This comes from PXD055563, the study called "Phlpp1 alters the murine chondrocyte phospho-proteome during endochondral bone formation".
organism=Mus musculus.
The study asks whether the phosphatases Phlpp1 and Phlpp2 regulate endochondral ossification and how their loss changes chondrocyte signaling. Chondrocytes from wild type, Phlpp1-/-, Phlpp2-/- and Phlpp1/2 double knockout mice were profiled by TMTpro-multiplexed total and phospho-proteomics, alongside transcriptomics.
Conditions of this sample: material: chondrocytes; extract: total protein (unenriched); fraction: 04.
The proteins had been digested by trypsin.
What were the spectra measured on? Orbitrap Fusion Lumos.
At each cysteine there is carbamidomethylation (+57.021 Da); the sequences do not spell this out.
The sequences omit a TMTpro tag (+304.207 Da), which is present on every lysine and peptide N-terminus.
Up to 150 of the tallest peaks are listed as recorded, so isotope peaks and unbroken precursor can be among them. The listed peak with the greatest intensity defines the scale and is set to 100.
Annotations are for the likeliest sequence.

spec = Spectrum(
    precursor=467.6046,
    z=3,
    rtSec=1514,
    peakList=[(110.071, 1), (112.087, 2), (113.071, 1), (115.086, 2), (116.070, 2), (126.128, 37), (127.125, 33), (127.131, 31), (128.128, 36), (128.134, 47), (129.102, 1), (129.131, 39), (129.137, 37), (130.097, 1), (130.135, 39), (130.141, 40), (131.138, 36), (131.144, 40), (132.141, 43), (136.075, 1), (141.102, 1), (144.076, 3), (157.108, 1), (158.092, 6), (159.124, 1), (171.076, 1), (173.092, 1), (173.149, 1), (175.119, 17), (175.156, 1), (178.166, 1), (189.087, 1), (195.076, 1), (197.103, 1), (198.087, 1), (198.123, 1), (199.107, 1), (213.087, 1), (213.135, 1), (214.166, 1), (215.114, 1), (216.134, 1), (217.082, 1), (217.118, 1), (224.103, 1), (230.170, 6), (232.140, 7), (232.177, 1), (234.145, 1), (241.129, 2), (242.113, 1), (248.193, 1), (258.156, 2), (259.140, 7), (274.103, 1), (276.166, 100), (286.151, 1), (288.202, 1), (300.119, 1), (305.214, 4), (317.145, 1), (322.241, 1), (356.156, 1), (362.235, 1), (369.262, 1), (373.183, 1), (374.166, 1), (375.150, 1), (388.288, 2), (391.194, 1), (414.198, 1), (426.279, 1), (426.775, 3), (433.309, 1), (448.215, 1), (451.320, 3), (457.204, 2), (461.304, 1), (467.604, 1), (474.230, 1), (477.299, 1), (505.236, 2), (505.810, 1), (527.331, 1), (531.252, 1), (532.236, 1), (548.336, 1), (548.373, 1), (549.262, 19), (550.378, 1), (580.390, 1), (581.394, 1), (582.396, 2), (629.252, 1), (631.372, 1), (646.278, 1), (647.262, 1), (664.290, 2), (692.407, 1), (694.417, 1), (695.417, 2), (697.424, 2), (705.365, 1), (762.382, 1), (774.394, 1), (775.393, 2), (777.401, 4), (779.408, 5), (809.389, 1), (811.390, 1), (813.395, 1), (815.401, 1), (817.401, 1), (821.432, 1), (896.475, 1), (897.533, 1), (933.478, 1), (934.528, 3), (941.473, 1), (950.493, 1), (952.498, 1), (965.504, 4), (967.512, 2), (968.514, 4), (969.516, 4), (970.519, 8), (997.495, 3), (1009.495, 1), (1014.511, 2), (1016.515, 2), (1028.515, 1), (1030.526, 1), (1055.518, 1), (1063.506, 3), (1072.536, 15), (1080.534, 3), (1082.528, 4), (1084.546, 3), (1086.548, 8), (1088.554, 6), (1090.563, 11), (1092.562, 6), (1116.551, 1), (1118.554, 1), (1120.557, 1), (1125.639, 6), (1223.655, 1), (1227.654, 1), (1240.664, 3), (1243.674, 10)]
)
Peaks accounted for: 175.119 [y1 +R], 276.166 [y2 +T], 391.194 [y3 +D], 448.215 [y4 +G], 549.262 [y5 +T], 664.290 [y6 +D], 369.262 [b1²⁺ +K], 426.775 [b2²⁺ +D], 477.299 [b3²⁺ +T], 505.810 [b4²⁺ +G], 1125.639 [b5 +D], 157.108 [y1-H2O], 158.092 [y1-NH3], 258.156 [y2-H2O], 259.140 [y2-NH3], 373.183 [y3-H2O], 374.166 [y3-NH3], 531.252 [y5-H2O], 532.236 [y5-NH3], 646.278 [y6-H2O], 647.262 [y6-NH3], 467.604 [prec³⁺], 189.087 [internal DT-CO], 217.082 [internal DT], 274.103 [internal DTG], 375.150 [internal TGDT], 112.087 [Imm-R-NH3], 305.214 [cleaved tag], 126.128 [reporter ion], 127.125 [reporter ion], 127.131 [reporter ion], 128.128 [reporter ion], 128.134 [reporter ion], 129.131 [reporter ion], 129.137 [reporter ion], 130.135 [reporter ion], 130.141 [reporter ion], 131.138 [reporter ion], 131.144 [reporter ion], 132.141 [reporter ion]
Best hit: KDTGDTR
Confidence in the match: almost certain, 99%
Chemical formula: C46[13C]14H103N13[15N]4O20; Precursor error: +0.2 ppm; Bond coverage: 6 of 6; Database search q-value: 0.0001; Protein's organism: Mus musculus; Observed mass: 1399.792 Da; Residues whose order the peaks leave open: none